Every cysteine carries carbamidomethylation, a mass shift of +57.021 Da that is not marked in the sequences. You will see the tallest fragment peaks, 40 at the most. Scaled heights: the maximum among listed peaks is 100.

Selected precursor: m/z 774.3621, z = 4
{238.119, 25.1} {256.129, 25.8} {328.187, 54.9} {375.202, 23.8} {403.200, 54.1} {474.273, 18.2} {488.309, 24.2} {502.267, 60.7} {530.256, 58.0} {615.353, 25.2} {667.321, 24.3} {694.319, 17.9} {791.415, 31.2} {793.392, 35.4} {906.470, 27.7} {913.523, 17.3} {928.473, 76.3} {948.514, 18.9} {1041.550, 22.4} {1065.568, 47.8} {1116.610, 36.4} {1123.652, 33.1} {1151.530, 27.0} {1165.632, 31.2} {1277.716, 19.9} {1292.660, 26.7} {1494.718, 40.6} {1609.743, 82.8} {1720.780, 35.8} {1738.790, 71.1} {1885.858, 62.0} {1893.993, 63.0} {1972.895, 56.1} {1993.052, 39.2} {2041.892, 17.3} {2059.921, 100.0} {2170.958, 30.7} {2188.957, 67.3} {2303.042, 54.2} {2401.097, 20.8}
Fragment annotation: int PSA-H2O 238.12 | int PSA 256.13 | int PSAF 403.20 | y4 488.31 | int PSAFV 502.27 | int PSAFVI 615.35 | b7 694.32 | y7 791.42 | b8 793.39 | b9 906.47 | y8 928.47 | y9 1041.55 | y20++ 1151.53 | y11 1292.66 | y13 1494.72 | y14 1609.74 | y15-H2O 1720.78 | y15 1738.79 | y16 1885.86 | y17 1972.90 | y18-H2O 2041.89 | y18 2059.92 | y19-H2O 2170.96 | y19 2188.96 | y21 2401.10
Match: AGYPSAFVIESSFEDSDNHIHSTDDLIK [99%]
Formula: C136H200N34O49; Calculated monoisotopic mass: 3093.4203 Da; Error: -0.3 ppm; Matched intensity: 66%; Species: Verticillium dahliae; Order taken from the database: A1-F7, S16-D17, N18-H19, S22-D24, D25-K28

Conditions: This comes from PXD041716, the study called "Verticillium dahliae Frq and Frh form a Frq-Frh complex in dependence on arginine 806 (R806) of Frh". Species sampled: Verticillium dahliae JR2. Sample details: strain: JR2; material: mycelium; medium: simulated xylem medium; time: 2 days; extract: GFP pull-down eluate. Cleaved with trypsin. The peptides were measured on Q Exactive HF. Fragment m/z values are singly charged equivalents where a charge could be assigned, and as recorded otherwise.